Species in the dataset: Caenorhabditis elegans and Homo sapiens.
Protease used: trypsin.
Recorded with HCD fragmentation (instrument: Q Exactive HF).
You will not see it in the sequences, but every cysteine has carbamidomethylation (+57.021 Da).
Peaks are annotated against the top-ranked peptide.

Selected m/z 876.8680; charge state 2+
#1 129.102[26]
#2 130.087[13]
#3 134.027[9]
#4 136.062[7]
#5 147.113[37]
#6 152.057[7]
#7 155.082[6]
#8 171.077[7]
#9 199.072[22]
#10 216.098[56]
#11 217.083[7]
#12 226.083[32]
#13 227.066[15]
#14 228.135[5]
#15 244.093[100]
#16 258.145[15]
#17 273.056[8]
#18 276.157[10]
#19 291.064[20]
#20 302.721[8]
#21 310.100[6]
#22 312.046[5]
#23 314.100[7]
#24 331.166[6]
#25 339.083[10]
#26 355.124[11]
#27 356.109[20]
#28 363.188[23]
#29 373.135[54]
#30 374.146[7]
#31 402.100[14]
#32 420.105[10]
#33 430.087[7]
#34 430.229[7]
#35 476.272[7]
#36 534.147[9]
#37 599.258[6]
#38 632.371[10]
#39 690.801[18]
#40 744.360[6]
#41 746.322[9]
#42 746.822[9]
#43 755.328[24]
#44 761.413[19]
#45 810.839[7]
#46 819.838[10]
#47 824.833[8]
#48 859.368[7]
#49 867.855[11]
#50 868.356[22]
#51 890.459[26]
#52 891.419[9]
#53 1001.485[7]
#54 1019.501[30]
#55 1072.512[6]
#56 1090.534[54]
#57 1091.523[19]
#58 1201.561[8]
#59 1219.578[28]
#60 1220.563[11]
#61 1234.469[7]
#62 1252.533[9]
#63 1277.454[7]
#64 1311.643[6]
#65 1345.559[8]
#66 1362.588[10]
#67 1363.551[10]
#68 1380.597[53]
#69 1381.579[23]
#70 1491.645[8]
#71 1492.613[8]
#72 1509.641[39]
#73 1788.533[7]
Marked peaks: no assignments
Ranking: no confident match
Neutral mass: 1751.721 Da